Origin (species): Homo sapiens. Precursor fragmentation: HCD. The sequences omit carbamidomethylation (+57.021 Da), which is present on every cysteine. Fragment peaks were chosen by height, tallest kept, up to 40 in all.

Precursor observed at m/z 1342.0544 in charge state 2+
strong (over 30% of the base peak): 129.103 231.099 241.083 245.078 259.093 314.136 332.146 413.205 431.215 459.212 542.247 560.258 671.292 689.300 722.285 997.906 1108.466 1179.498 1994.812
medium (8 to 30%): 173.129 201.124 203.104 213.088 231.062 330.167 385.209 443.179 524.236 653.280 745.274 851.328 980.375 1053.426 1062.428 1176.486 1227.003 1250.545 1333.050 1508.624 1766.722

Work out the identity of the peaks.
722.285 -> y6, 851.328 -> y7 +E, 980.375 -> y8 +E, 1108.466 -> y9 +K, 1179.498 -> y10 +A, 1250.545 -> y11 +A, 1508.624 -> y13 +EE, 1766.722 -> y15 +EE, 1994.812 -> y17 +PM, 997.906 -> y17^2, 1062.428 -> y18^2 +E, 1176.486 -> y20^2 +VE, 1227.003 -> y21^2 +T, 231.099 -> b2 +TE, 332.146 -> b3 +T, 431.215 -> b4 +V, 560.258 -> b5 +E, 689.300 -> b6 +E, 231.062 -> y2-H2O, 1053.426 -> y18-H2O^2, 213.088 -> b2-H2O, 314.136 -> b3-H2O, 413.205 -> b4-H2O, 542.247 -> b5-H2O, 671.292 -> b6-H2O, 203.104 -> a2, 1333.050 -> parent-H2O^2, 173.129 -> internal-TV-CO, 201.124 -> internal-TV, 241.083 -> internal-EE-H2O, 259.093 -> internal-EE, 330.167 -> internal-ETV, 459.212 -> internal-ETVE, 745.274 -> internal-PMEEEE

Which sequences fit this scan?
TETVEEPMEEEEAAKEEKEESDD
How sure: 0.99
Could also be: none in contention

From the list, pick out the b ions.
b2, b3, b4, b5 and b6.

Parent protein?
Endoplasmin (HSP90B1, P14625), residues 286 to 308.

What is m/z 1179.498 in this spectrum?
What appears at m/z 1179.498 is y10, namely the last 10 residues (AKEEKEESDD), charge 1+.

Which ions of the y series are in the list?
y6, y7, y8, y9, y10, y11, y13, y15, y17, y18, y20 and y21.